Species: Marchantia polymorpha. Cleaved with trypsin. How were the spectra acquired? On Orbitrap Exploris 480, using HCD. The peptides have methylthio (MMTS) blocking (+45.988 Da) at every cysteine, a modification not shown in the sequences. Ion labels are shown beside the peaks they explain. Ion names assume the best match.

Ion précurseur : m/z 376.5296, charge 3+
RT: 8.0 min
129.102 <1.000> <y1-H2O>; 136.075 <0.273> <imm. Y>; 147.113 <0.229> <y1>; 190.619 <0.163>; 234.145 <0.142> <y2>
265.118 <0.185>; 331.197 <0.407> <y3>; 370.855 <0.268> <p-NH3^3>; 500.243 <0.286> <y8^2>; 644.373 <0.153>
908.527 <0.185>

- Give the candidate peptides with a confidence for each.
  KYEM(+15.99)TKPSK (almost certain)

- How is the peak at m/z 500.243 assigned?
  The peak at m/z 500.243 belongs to y8^2, i.e. the last 8 residues (YEMTKPSK), charge 2+.